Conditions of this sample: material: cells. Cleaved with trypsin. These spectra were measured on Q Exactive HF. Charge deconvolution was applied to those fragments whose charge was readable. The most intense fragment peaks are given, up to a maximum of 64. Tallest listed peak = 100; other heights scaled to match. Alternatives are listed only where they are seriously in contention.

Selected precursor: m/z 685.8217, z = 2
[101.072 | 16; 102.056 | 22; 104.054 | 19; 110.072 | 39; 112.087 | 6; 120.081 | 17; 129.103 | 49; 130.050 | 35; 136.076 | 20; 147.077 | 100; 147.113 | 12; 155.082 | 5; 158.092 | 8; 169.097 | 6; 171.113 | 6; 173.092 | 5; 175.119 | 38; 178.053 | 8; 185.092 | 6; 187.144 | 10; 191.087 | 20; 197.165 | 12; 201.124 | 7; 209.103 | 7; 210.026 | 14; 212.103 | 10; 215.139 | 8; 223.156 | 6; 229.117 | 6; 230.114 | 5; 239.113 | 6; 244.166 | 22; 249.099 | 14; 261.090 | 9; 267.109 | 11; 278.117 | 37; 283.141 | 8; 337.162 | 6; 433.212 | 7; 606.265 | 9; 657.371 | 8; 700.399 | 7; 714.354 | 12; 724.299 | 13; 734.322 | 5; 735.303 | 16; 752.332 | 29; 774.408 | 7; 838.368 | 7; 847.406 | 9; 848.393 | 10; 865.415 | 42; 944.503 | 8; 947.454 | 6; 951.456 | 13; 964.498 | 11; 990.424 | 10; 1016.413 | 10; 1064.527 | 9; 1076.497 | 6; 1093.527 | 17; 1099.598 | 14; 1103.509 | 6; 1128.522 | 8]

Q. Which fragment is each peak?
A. 147.077 y1 | 278.117 y2 | 337.162 b3 | 752.332 b7 | 865.415 b8 | 433.212 b8^2+ | 1093.527 b10 | 130.050 y1-NH3 | 261.090 y2-NH3 | 606.265 b6-NH3 | 734.322 b7-H2O | 735.303 b7-NH3 | 847.406 b8-H2O | 848.393 b8-NH3 | 947.454 b9-NH3 | 1076.497 b10-NH3 | 101.072 a1 | 201.124 int(VE-CO) | 209.103 int(AH) | 229.117 int(VE) | 239.113 int(HT) | 102.056 immonium E | 104.054 immonium M | 110.072 immonium H

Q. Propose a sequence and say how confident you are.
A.
- QAHTNAELVEMQ: 0.99

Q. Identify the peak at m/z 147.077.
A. That's y1 at m/z 147.077, in other words the last residue (Q), charge 1+.

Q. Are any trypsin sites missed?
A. No.